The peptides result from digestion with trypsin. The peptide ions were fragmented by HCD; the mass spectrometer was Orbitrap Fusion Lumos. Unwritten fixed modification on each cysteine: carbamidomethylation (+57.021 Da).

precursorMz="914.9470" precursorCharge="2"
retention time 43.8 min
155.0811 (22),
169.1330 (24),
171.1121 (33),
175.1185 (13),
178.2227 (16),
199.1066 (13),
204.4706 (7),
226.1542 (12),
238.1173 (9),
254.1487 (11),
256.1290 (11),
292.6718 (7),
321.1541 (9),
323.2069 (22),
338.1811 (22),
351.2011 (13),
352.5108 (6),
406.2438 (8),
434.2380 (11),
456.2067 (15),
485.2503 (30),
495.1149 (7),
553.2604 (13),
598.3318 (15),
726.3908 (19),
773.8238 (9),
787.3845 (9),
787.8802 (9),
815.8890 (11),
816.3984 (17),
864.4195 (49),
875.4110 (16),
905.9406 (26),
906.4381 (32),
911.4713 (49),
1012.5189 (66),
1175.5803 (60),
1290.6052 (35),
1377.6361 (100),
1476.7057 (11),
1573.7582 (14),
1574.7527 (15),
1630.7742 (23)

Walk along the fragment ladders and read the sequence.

A precursor at m/z 914.9470 with charge 2+ means a neutral mass of 1827.879 Da.

Stepping through the y ions from the C-terminus, beginning from water plus a proton (19.018):
y1 175.1185: +156.1007 = R
y2 338.1811: +163.0626 = Y
y3 485.2503: +147.0692 = F
y4 598.3318: +113.0815 = L/I
y5 726.3908: +128.0590 = Q
y7 911.4713: +185.0805 = a gap, perhaps A + N, or G + Q
y8 1012.5189: +101.0476 = T
y9 1175.5803: +163.0614 = Y
y10 1290.6052: +115.0249 = D
y11 1377.6361: +87.0309 = S
y12 1476.7057: +99.0696 = V
y13 1573.7582: +97.0525 = P
y14 1630.7742: +57.0160 = G
Remaining mass between the last y ion and MH+: 198.11 = a gap, perhaps P + T

b series read N-terminus first; origin at a proton (1.007):
b2 199.1066: +198.0993 = a gap, perhaps P + T
b3 256.1290: +57.0224 = G

The steps fix [198.0993 Da]GPVSDYT[185.0805 Da]QLFYR, where a mass stands for residues that they leave open. Any L could be I.

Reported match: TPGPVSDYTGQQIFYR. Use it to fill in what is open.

TP weighs 198.100, for the gap of 198.0993.
GQ weighs 185.080, for the gap of 185.0805.
Calculated mass 1827.879 Da; observed 1827.879 Da.

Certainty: 99%
Explained peaks:
155.0811	int(PG)
171.1121	a2
175.1185	y1
199.1066	b2
238.1173	b3-18
254.1487	int(GPV)
256.1290	b3
321.1541	y2-17
338.1811	y2
351.2011	int(PGPV)
434.2380	b5-18
485.2503	y3
553.2604	int(PGPVSD)
598.3318	y4
726.3908	y5
787.3845	y13^2+
787.8802	y13^2+ 13C
815.8890	y14^2+
864.4195	y15^2+
905.9406	precursor-18^2+
906.4381	precursor-17^2+
911.4713	y7
1012.5189	y8
1175.5803	y9
1290.6052	y10
1377.6361	y11
1476.7057	y12
1573.7582	y13
1574.7527	y13 13C
1630.7742	y14